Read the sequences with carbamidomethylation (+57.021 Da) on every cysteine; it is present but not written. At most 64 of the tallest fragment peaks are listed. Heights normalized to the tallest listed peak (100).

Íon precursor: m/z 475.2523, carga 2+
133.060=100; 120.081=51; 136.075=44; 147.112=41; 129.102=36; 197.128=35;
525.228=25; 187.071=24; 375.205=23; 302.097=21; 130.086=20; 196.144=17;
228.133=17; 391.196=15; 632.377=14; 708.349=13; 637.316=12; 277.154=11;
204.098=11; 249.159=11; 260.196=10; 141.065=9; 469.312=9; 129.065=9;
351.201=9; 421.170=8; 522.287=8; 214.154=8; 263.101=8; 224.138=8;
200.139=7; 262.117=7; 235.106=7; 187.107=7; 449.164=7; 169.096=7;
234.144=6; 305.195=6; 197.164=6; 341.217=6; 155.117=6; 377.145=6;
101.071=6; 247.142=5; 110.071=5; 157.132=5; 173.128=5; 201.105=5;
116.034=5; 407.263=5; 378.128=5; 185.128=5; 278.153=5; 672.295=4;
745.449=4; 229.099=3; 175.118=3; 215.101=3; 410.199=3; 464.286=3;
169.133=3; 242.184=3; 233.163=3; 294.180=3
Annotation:
ion	m/z
y1 +K	147.112
y2 +I	260.196
y3 +F	407.263
y4 +D	522.287
y5 +D	637.316
y6 +A	708.349
y1-H2O	129.102
y1-NH3	130.086
y2-H2O	242.184
b2-H2O	224.138
b4-H2O	410.199
b5-H2O	525.228
b6-H2O	672.295
a1	101.071
a2	214.154
internal-ADD	302.097
internal-DDF	378.128
internal-ADDF	449.164
immonium F	120.081
Best hit: QLADDFIK
Confidence: 99%
Alternative assignments: none
Precursor mass error: -1.7 ppm | Bonds covered: 6 of 7 | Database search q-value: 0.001

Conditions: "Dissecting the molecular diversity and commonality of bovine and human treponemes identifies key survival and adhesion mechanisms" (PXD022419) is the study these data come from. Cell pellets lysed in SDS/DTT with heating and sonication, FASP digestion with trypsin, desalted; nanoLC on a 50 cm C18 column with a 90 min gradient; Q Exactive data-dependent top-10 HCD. The sample was digested using trypsin. Acquisition was done on Q Exactive.